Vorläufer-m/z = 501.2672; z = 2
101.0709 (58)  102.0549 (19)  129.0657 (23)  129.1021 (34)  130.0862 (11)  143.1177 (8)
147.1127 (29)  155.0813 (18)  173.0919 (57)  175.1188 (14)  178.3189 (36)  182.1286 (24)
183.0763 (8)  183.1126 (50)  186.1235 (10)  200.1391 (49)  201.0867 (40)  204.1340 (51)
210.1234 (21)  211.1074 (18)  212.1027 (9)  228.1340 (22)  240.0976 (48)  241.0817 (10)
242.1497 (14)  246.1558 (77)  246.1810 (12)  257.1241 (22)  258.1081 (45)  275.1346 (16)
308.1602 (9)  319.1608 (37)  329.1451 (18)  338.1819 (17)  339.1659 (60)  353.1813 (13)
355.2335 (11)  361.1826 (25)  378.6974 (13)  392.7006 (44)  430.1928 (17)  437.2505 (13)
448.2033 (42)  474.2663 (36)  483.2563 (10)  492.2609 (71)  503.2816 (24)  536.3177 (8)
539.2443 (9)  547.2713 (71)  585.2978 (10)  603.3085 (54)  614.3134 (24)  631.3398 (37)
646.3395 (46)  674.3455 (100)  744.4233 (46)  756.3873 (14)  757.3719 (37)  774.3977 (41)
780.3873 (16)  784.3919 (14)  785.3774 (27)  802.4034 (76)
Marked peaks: a1 101.0709, imm(E) 102.0549, y1-H2O 129.1021, y1-NH3 130.0862, y1 147.1127, y2-H2O 186.1235, a2 200.1391, y2 204.1340, b2-H2O 210.1234, b2-NH3 211.1074, b2 228.1340, y3 319.1608, b3-H2O 338.1819, b3-NH3 339.1659, y7-H2O++ 378.6974, y4-H2O 430.1928, b4-H2O 437.2505, y4 448.2033, prec-H2O++ 492.2609, b5-H2O 536.3177, y5 547.2713, y6 646.3395, y7-H2O 756.3873, y7-NH3 757.3719, y7 774.3977, b7-H2O 780.3873
ID: QVQVVEDGK (very high)
Modifications: none; Explained intensity: 43%; Residues the ladder does not order: Q1-V2

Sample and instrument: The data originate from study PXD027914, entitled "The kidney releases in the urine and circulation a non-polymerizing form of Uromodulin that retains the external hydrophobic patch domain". Sample details: organism: Homo sapiens; method: Orbitrap Fusion Lumos, trypsin digest, EThcD. Proteolysis was carried out with trypsin. Fragmentation used: HCD.